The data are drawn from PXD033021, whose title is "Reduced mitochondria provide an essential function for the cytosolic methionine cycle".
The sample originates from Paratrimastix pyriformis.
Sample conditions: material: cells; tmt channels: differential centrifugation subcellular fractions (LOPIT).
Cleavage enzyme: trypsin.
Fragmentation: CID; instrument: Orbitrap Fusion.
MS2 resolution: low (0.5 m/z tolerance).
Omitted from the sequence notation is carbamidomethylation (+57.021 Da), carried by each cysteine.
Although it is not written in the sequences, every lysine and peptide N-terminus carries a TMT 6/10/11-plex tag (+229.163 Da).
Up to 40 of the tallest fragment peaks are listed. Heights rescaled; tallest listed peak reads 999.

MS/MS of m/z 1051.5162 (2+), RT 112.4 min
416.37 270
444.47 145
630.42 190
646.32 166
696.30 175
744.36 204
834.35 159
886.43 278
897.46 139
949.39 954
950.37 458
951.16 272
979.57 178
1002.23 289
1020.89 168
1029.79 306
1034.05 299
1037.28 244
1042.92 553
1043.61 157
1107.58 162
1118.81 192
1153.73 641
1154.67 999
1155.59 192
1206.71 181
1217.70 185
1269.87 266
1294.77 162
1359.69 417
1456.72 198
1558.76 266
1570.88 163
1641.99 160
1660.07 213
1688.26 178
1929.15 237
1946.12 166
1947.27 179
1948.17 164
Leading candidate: GEETSTN[+0.9840]SVASIYAWTR
Posterior probability: 75%
Neutral mass: 2101.018 Da
Ion assignments:
ion	m/z
b2	416.37
b4	646.32
b7	949.39
b7 13C	950.37
precursor-H2O^2	1042.92
y10	1153.73
b10	1206.71
y13	1456.72